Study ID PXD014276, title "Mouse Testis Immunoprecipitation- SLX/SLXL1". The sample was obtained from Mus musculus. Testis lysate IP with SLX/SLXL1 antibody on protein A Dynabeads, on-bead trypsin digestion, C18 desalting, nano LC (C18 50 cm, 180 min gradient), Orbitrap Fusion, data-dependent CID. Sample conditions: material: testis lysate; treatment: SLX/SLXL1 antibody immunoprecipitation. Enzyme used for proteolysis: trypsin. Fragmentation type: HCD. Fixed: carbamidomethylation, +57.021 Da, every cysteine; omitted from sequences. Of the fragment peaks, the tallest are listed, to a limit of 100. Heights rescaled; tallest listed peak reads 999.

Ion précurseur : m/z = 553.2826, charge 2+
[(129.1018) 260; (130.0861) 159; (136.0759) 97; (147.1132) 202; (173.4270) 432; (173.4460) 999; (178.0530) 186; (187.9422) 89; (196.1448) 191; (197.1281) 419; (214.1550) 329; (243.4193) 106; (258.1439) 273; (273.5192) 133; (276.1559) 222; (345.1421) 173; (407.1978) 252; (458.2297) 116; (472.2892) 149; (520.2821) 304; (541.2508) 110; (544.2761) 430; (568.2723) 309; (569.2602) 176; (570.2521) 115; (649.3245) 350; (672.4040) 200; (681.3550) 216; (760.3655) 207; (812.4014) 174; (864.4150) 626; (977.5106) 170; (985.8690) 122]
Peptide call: QLSQELMEK - 99%
Modified residues: none | Calculated mass: 1104.5485 Da | Precursor error: +1.9 ppm | Share of listed intensity explained: 54% | Cleavages seen: 6 of 8 | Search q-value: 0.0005 | Protein match: Centrosomal protein of 63 kDa (Cep63, Q3UPP8) | Taxon: Mus musculus | Residues whose order the peaks leave open: Q1-L2, S3-Q4
Ions assigned: y7 864.42, precursor-H2O^2+ 544.28, y5 649.32, a2 214.16, b5-H2O 568.27, y4 520.28, y2-H2O 258.14, y1-H2O 129.10, y3 407.20, y2 276.16, b6-H2O 681.36, y1 147.11, b5-NH3 569.26, b7-H2O 812.40, internal SQE 345.14, y1-NH3 130.09